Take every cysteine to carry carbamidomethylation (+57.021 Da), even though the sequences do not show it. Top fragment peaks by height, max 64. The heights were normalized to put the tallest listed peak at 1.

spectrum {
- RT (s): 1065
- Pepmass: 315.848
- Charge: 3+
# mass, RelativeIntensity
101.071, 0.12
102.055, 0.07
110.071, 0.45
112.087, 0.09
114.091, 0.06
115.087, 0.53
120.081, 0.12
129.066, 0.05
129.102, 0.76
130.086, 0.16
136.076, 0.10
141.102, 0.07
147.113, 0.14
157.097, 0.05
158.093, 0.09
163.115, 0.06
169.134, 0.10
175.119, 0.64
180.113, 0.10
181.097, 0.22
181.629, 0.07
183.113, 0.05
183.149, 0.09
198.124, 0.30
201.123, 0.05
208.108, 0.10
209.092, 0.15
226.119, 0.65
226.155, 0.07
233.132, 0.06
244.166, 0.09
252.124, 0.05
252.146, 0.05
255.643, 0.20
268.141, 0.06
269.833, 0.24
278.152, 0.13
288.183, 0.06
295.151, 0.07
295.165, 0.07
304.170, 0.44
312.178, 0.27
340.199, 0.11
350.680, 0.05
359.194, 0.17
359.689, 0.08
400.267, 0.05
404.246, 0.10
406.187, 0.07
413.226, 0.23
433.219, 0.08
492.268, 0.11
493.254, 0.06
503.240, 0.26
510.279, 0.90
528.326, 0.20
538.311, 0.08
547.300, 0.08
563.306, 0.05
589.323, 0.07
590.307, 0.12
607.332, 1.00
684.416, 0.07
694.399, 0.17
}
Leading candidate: LPQPPTHR, probability 99%
PTMs: none
Formula: C42H68N14O11
Theoretical neutral mass: 944.5192 Da
Matched intensity: 56%
Backbone bonds with an ion: 6 of 7
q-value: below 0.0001
Observed mass: 944.522 Da
Order taken from the database: P2-Q3
What each peak is:
ion	m/z
imm. Q	101.071
imm. H	110.071
imm. R-NH3	112.087
y(1)-NH3	158.093
y(1)	175.119
a(2)	183.149
int. PQ-CO	198.124
int. PQ	226.119
y(4)²⁺	255.643
y(7)³⁺	278.152
y(2)-NH3	295.151
y(5)-H2O²⁺	295.165
y(5)²⁺	304.170
y(2)	312.178
y(6)-H2O²⁺	359.194
y(6)-NH3²⁺	359.689
y(3)	413.226
int. PPTH	433.219
y(4)-H2O	492.268
y(4)-NH3	493.254
y(4)	510.279
y(5)-H2O	589.323
y(5)-NH3	590.307
y(5)	607.332

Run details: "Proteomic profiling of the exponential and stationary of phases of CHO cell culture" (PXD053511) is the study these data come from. Organism: Cricetulus griseus. Recorded for this sample: strain: CHO-K1GS (non-antibody producing); material: cell pellet; medium: CD FortiCHO with 4 mM L-glutamine; treatment: cycloheximide before harvest; dose: 100 µg/ml for 5 min; time: 96 h (exponential phase). The protease used was trypsin. Fragmentation: HCD; instrument: Orbitrap Eclipse.